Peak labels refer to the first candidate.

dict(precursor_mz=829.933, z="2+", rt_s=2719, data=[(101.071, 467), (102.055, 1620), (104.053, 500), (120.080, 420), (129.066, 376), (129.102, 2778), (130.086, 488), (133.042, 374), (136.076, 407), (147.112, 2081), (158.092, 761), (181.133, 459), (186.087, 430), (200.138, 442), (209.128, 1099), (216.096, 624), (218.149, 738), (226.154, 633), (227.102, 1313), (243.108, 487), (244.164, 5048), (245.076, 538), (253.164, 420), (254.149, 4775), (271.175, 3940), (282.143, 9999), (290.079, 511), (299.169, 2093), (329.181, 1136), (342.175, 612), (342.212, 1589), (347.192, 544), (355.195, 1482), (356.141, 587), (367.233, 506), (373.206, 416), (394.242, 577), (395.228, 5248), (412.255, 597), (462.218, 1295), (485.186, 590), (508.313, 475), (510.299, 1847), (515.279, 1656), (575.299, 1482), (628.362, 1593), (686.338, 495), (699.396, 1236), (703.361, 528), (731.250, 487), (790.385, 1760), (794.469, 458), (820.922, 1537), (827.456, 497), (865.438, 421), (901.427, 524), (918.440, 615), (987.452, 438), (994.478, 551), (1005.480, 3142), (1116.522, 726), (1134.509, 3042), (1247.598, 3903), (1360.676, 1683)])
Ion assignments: 101.071: imm. Q; 102.055: imm. E; 129.102: y(1)-H2O; 130.086: y(1)-NH3; 147.112: y(1); 158.092: a(1); 186.087: b(1); 200.138: y(2)-H2O; 216.096: internal SQ; 218.149: y(2); 245.076: internal DE; 271.175: a(2); 282.143: b(2)-NH3; 299.169: b(2); 329.181: y(3)-H2O; 347.192: y(3); 394.242: b(3)-H2O; 395.228: b(3)-NH3; 412.255: b(3); 462.218: y(4); 508.313: b(4)-NH3; 575.299: y(5); 686.338: y(6)-NH3; 703.361: y(6); 790.385: y(7); 820.922: parent-H2O^2+; 901.427: y(8)-NH3; 918.440: y(8); 987.452: y(9)-H2O; 1005.480: y(9); 1116.522: y(10)-H2O; 1134.509: y(10); 1247.598: y(11); 1360.676: y(12)
Top hit: (+57.02)-QLLLESQSQLDEAK 60%; alternatively something unlisted 40%
Neutral mass: 1657.851 Da

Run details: Organism: Mus musculus. Biotin-coupled circDmbt1 or control RNA probe bound to avidin magnetic beads, incubated with intestinal crypt protein extract; bound proteins eluted, silver stained and analysed by LC-MS/MS on a Q Exactive. Recorded for this sample: material: intestinal crypt protein extract; treatment: circDmbt1 RNA probe pull-down; extract: biotin RNA probe pull-down eluate. The peptides result from digestion with trypsin. Spectra from Q Exactive, fragmentation method HCD.